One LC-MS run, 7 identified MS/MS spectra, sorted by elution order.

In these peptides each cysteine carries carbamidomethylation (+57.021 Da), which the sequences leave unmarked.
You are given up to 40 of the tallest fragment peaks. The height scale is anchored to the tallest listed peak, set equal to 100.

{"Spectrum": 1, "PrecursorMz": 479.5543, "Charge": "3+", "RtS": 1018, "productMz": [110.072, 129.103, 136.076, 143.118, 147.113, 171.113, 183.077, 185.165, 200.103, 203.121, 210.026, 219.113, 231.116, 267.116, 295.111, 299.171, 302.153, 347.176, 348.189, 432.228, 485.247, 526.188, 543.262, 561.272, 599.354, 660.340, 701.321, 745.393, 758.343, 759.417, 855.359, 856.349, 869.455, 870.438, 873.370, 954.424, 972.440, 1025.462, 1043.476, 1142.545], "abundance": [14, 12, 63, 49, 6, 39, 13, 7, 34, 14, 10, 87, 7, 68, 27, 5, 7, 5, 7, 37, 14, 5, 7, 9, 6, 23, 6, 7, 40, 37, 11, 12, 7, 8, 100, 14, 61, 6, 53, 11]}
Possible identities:
  YMVAVDGSEHSNK | confident, 99%
Ions assigned:
mz,ion
110.072,immonium H
129.103,y1-H2O
136.076,immonium Y
143.118,internal VA-CO
147.113,y1
171.113,internal VA
203.121,internal MV-CO
231.116,internal MV
267.116,a2
295.111,b2
302.153,internal MVA
348.189,y3
485.247,y4
701.321,y6
758.343,y7
855.359,y8-H2O
856.349,y8-NH3
873.370,y8
954.424,y9-H2O
972.440,y9
1025.462,y10-H2O
1043.476,y10
1142.545,y11

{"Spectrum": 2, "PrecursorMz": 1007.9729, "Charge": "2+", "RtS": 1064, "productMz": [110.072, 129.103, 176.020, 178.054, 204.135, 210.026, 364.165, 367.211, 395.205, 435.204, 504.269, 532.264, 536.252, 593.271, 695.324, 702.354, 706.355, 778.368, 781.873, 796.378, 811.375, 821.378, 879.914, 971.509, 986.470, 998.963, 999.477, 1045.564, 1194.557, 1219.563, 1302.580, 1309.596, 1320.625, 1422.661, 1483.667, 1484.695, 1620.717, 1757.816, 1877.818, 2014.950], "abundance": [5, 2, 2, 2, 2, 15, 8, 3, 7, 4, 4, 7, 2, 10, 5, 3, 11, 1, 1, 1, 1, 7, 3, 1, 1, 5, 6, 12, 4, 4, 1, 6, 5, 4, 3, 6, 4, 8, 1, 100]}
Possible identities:
  TGVHHYTGNNIDLGTACGK | confident, 99%
Ions assigned:
mz,ion
110.072,immonium H
129.103,y1-H2O
204.135,y2
364.165,y3
367.211,a4
395.205,b4
435.204,y4
504.269,a5
532.264,b5
536.252,y5
593.271,y6
695.324,b6
706.355,y7
778.368,b7-H2O
781.873,b15-H2O++
796.378,b7
821.378,y8
998.963,precursor-H2O++
999.477,precursor-NH3++
1194.557,b11
1219.563,y12
1309.596,b12
1320.625,y13
1422.661,b13
1483.667,y14
1620.717,y15
1757.816,y16
2014.950,precursor

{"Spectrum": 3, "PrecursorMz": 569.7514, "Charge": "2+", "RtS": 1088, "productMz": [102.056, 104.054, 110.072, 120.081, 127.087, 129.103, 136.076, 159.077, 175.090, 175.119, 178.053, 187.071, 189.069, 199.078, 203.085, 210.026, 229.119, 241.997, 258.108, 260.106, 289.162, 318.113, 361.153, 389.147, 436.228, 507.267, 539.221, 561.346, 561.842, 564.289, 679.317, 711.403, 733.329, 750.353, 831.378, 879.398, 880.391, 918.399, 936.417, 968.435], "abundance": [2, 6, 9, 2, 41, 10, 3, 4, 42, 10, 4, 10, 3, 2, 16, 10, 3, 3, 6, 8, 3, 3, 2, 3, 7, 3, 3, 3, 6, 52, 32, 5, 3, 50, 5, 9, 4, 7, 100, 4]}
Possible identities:
  AMGEADGAFNR | confident, 99%
Ions assigned:
mz,ion
102.056,immonium E
104.054,immonium M
120.081,immonium F
159.077,internal GE-CO
175.090,a2
175.119,y1
187.071,internal GE
189.069,internal MG
203.085,b2
258.108,internal GEA
260.106,b3
289.162,y2
318.113,internal MGE
361.153,a4
389.147,b4
436.228,y3
507.267,y4
564.289,y5
679.317,y6
733.329,y7-NH3
750.353,y7
879.398,y8
918.399,y9-H2O
936.417,y9

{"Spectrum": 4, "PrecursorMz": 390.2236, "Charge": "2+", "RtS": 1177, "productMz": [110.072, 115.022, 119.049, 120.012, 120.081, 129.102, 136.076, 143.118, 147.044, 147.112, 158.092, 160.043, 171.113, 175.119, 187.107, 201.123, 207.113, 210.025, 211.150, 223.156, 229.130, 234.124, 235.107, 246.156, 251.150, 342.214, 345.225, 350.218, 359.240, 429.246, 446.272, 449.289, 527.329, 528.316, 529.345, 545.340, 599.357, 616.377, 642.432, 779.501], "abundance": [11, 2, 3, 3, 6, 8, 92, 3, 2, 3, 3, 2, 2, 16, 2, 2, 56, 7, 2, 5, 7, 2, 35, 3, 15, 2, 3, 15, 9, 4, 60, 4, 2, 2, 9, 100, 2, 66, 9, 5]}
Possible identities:
  YAVSLAR | confident, 99%
Ions assigned:
mz,ion
136.076,immonium Y
143.118,internal AV-CO
158.092,y1-NH3
171.113,internal AV
175.119,y1
187.107,internal VS
201.123,internal SL
207.113,a2
229.130,y2-NH3
235.107,b2
246.156,y2
342.214,y3-NH3
359.240,y3
429.246,y4-NH3
446.272,y4
527.329,y5-H2O
528.316,y5-NH3
545.340,y5
599.357,y6-NH3
616.377,y6

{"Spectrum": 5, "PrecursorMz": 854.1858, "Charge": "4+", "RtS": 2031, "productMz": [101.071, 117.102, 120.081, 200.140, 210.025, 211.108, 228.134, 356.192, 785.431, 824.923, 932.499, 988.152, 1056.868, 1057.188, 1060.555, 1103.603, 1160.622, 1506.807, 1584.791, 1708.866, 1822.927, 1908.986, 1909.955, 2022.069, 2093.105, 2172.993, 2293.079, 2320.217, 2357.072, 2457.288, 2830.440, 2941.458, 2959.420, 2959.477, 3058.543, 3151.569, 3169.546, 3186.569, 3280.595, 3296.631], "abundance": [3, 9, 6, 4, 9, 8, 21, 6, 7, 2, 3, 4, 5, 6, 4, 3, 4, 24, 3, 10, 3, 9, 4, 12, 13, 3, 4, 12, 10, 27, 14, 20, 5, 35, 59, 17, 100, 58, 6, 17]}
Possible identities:
  VQQVECNVHNLALSLSDTRHDFLYNSLLK | probable, 90%
Ions assigned:
mz,ion
101.071,immonium Q
120.081,immonium F
200.140,a2
211.108,b2-NH3
228.134,b2
356.192,b3
1103.603,y19++
1160.622,y20++
1506.807,y12
1584.791,y27-H2O++
1708.866,y14
1908.986,y16
2022.069,y17
2093.105,y18
2320.217,y20
2457.288,y21
2830.440,y24
2941.458,y25-H2O
2959.477,y25
3058.543,y26
3296.631,y28-H2O

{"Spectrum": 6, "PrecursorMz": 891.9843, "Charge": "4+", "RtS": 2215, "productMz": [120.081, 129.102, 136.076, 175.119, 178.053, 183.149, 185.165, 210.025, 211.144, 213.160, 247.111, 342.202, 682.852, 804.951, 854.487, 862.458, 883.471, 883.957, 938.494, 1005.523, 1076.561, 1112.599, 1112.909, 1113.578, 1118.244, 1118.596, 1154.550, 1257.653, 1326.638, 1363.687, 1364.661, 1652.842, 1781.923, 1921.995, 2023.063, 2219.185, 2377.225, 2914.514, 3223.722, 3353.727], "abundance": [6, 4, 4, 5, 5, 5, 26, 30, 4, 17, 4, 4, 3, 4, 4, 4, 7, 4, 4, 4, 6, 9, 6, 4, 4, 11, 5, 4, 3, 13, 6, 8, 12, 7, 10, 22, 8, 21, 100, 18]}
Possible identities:
  LVEPLVTLADHSAPVTGVLFGQHAHLLASTSLDR | probable, 90%
Ions assigned:
mz,ion
120.081,immonium F
175.119,y1
183.149,internal PL-CO
185.165,a2
211.144,internal PL
213.160,b2
342.202,b3
862.458,y8
883.471,y16++
938.494,y27+++
1112.599,y10
1118.244,y32+++
1257.653,y24++
1652.842,y15
1921.995,y18
2023.063,y19
2219.185,y21
2377.225,y23
2914.514,y28
3223.722,y31

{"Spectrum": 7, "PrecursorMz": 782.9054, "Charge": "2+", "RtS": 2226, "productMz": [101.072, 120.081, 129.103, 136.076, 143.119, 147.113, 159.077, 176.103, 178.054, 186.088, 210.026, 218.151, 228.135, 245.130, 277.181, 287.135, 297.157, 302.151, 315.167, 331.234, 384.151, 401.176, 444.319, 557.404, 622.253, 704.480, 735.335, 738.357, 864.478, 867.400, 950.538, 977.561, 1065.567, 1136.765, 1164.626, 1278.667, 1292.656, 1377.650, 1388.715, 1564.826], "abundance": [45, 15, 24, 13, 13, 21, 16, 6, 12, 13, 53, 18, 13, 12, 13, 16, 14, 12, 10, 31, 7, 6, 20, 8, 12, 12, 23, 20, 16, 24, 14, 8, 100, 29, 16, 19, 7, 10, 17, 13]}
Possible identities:
  TGQNVDDMFLLLAK | confident, 99%
Ions assigned:
mz,ion
101.072,immonium Q
120.081,immonium F
129.103,y1-H2O
147.113,y1
159.077,b2
186.088,internal GQ
218.151,y2
287.135,b3
331.234,y3
384.151,b4-NH3
401.176,b4
444.319,y4
557.404,y5
704.480,y6
950.538,y8
1065.567,y9
1164.626,y10
1278.667,y11
1388.715,y12-H2O

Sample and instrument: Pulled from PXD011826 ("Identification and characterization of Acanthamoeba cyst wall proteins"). This one is from Acanthamoeba castellanii str. Neff. Proteomic identification of cyst wall proteins of Acanthamoeba castellanii from purified mature cyst walls. Biological replicates were digested in solution or in gel with trypsin or chymotrypsin and analysed by LC-MS/MS to identify lectin families. Recorded for this sample: strain: Neff; material: purified mature cyst walls. The protease here was trypsin.